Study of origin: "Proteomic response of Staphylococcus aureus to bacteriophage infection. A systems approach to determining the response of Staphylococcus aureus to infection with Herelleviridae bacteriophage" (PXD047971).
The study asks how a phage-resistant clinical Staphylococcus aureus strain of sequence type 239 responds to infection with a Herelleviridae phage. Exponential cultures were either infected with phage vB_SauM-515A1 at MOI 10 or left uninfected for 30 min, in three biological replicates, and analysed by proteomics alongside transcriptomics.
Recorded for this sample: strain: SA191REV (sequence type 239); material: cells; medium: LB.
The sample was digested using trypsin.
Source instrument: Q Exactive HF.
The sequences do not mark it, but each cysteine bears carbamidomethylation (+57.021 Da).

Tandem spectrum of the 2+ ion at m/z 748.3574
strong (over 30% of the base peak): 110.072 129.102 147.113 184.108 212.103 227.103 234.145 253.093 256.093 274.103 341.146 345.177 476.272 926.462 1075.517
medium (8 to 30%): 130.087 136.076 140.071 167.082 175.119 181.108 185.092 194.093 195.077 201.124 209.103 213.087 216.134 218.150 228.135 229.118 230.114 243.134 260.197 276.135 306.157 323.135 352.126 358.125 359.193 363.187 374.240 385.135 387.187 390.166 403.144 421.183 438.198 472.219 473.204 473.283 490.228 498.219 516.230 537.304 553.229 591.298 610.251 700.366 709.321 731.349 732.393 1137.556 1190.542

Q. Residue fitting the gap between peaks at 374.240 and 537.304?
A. Peak-to-peak difference 163.064; matches tyrosine (Y), residue mass 163.063.

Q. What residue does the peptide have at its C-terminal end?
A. Lysine [K].

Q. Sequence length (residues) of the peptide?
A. 13 residues.

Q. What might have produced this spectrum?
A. QTEPNPEYYGVAK
Confidence: firm
Runners-up: none close

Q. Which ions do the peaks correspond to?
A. 147.113 is y1+, 218.150 is y2+, 374.240 is y4+, 537.304 is y5+, 700.366 is y6+, 926.462 is y8+, 1137.556 is y10+, 230.114 is b2+, 129.102 is y1-H2O+, 130.087 is y1-NH3+, 201.124 is y2-NH3+, 212.103 is b2-H2O+, 213.087 is b2-NH3+, 341.146 is b3-H2O+, 438.198 is b4-H2O+, 553.229 is b5-NH3+, 228.135 is internal GVA, 390.166 is internal PEY, 610.251 is internal PEYYG, 709.321 is internal PEYYGV, 136.076 is Imm-Y

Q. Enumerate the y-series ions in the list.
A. y1, y2, y4, y5, y6, y8 and y10.

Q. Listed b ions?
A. b2.

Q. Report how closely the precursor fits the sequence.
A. The theoretical m/z is 748.3568, which gives an error of +0.8 ppm.